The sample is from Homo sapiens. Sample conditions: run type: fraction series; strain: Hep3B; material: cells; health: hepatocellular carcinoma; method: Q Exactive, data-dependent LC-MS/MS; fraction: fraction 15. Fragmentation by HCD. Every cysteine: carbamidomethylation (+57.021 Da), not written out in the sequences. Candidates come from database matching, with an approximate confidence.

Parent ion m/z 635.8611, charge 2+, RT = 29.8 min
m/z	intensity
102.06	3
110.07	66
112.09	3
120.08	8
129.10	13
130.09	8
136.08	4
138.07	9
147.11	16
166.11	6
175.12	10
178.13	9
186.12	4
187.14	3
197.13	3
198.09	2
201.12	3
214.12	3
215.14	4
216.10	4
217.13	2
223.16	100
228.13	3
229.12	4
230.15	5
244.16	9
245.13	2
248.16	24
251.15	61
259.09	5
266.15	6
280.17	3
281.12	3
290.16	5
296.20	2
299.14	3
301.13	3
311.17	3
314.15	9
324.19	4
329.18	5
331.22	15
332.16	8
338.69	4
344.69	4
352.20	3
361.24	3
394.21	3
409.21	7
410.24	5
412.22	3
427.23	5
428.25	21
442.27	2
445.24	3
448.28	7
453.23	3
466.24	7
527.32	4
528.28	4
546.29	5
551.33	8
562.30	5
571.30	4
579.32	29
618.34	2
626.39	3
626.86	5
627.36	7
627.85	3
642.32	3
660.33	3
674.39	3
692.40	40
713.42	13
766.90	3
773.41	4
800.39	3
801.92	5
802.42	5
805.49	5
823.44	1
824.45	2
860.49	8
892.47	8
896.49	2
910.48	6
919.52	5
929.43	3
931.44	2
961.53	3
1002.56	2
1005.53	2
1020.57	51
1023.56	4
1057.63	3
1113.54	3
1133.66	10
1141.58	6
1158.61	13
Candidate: HITNIPFSITK - 99%
Modified residues: none
Error: -0.4 ppm
Protein's organism: Homo sapiens
Precursor neutral mass: 1269.708 Da
Peak annotations: Imm-H 110.07, Imm-F 120.08, y1-H2O 129.10, y1-NH3 130.09, y1 147.11, internal IT-CO 187.14, internal IT-H2O 197.13, internal TN-H2O 198.09, internal SI 201.12, internal IT 215.14, internal TN 216.10, internal PF-CO 217.13, a2 223.16, internal NI 228.13, y2-H2O 230.15, internal PF 245.13, y2 248.16, b2 251.15, b5++ 290.16, internal ITN-H2O 311.17, internal PFS-H2O 314.15, internal ITN 329.18, internal PFS 332.16, b6++ 338.69, b3 352.20, y3 361.24, b7++ 412.22, internal ITNI 442.27, internal IPFS 445.24, y4 448.28, b4 466.24, internal PFSIT 546.29, a5 551.33, b5-NH3 562.30, b5 579.32, prec-H2O++ 626.86, prec-NH3++ 627.36, y6-H2O 674.39, y6 692.40, y7 805.49, b7 823.44, b7 isotope 824.45, b8-H2O 892.47, b8 910.48, y8 919.52, y9-H2O 1002.56, y9 1020.57, b9 1023.56, y10 1133.66